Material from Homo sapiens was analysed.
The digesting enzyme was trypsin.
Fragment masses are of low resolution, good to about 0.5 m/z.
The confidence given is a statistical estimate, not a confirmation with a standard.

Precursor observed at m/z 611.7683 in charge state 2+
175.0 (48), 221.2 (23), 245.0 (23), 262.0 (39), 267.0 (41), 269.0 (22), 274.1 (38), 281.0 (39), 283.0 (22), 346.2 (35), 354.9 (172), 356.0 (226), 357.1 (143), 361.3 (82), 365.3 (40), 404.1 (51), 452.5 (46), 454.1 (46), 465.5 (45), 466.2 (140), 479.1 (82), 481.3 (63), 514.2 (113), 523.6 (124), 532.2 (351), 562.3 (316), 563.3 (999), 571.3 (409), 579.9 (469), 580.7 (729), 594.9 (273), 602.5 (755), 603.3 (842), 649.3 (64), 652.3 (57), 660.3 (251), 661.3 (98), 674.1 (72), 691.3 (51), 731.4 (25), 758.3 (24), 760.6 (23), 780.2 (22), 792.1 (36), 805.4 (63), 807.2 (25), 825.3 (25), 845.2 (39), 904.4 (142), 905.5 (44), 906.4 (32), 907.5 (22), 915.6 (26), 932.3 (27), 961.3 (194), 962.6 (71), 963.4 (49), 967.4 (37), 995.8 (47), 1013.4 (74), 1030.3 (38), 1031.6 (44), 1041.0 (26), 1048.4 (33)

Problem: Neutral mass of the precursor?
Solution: 1221.522 Da, the result of (m/z minus 1.00728) times 2.

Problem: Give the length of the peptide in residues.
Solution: The peptide has 12 residues.

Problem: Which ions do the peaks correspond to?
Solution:
* 175.0 = y1
* 274.1 = y2
* 361.3 = y3
* 532.2 = y5
* 603.3 = y6
* 660.3 = y7
* 904.4 = y9
* 961.3 = y10
* 481.3 = y10^2
* 262.0 = b2
* 563.3 = b5
* 691.3 = b7
* 1048.4 = b11
* 245.0 = b2-17
* 845.2 = b9-17
* 932.3 = b10-17
* 1030.3 = b11-18
* 602.5 = precursor-18^2
* 661.3 = y7 13C
* 905.5 = y9 13C

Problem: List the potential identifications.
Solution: M(ox)NGPM(ox)GAGNSVR
Assignment confidence: confident

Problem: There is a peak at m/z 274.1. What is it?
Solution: m/z 274.1 is labelled y2, which refers to the last 2 residues (VR), charge 1+.

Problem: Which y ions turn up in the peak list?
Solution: y1, y2, y3, y5, y6, y7, y9 and y10.

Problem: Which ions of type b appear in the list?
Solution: b2, b5, b7 and b11.